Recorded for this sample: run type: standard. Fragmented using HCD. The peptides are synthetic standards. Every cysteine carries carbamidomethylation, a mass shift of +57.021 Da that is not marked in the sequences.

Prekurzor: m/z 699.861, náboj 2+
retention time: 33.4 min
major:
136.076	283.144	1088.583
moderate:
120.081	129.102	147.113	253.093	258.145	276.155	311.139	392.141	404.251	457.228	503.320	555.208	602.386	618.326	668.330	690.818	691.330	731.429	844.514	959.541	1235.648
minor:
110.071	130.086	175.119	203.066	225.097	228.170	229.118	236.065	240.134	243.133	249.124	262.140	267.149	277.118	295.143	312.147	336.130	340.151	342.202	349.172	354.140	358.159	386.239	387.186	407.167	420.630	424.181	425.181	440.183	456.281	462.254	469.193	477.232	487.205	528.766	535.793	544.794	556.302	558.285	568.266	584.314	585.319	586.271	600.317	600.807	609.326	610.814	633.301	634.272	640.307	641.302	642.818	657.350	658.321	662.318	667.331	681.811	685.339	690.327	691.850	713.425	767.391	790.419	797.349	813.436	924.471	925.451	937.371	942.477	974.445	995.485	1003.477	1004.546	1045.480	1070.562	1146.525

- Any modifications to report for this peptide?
  No, none to report.

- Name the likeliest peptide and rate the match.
  YFEDIEVVKEK
Conf.: 99%

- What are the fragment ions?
  120.081 immonium F, 129.102 y1-H2O+, 130.086 y1-NH3+, 136.076 immonium Y, 147.113 y1+, 228.170 VK internal, 229.118 DI internal, 243.133 IE internal, 249.124 FE-CO internal, 258.145 y2-H2O+, 276.155 y2+, 277.118 FE internal, 283.144 a2+, 311.139 b2+, 340.151 EDI-H2O internal, 342.202 IEV internal, 358.159 EDI internal, 386.239 y3-H2O+, 404.251 y3+, 440.183 b3+, 456.281 EVVK internal, 457.228 DIEV internal, 487.205 EDIE internal, 503.320 y4+, 535.793 y9-H2O++, 544.794 y9++, 555.208 b4+, 602.386 y5+, 609.326 y10-H2O++, 618.326 y10++, 713.425 y6-H2O+, 731.429 y6+, 844.514 y7+, 959.541 y8+, 1088.583 y9+, 1235.648 y10+

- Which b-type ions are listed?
  b2, b3 and b4.